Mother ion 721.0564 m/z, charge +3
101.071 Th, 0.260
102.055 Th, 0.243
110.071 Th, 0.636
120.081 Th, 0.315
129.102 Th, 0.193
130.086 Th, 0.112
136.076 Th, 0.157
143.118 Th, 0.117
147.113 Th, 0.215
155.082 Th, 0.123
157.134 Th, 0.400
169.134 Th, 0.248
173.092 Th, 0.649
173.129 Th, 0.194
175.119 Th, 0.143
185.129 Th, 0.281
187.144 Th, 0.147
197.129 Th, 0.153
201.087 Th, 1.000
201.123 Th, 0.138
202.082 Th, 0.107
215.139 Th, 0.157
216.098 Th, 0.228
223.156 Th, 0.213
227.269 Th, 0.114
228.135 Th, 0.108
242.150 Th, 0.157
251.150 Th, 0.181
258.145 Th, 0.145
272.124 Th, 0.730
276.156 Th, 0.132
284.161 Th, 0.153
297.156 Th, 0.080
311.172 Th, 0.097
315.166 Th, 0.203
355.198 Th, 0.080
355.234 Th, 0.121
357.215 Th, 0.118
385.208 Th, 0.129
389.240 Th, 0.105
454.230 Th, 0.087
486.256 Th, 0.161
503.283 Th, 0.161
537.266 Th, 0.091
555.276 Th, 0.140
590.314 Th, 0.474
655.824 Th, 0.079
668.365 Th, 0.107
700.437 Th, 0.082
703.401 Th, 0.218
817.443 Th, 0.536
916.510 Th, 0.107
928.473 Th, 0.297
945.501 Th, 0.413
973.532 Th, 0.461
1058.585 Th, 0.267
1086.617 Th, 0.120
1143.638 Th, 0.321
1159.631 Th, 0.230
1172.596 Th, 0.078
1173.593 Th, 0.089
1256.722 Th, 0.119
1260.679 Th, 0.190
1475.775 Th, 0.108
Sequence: AEALTSISQTTLQNLSNLEK (0.90)
Molecular formula: C91H157N25O35
Precursor error: +9.2 ppm
Observed mass: 2160.147 Da
Residues the ladder does not order: A1-E2, S6-I7, S8-Q9
Assigned peaks:
b2: 201.087
b3: 272.124
a2: 173.092
y7: 817.443
y5: 590.314
y8: 945.501
int(AL-28): 157.134
y8-17: 928.473
int(AL): 185.129
y9: 1058.585
imm. Q: 101.071
imm. E: 102.055
y10: 1159.631
int(SQ): 216.098
y6: 703.401
y1: 147.113
int(NLS): 315.166
int(SI-28): 173.129
y1-18: 129.102
y11: 1260.679
y4: 503.283
b5: 486.256
int(LT): 215.139
int(LQ): 242.150
int(LT-18): 197.129
int(LT-28): 187.144
y2-18: 258.145
b6-18: 555.276
int(SI): 201.123
y2: 276.156
b4: 385.208
a4: 357.215
y1-17: 130.086
y13: 1475.775
int(NL): 228.135
int(SN): 202.082
b7-18: 668.365
y3: 389.240
int(NLS-18): 297.156

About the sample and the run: Protein cleavage by trypsin. Fragmentation method: HCD.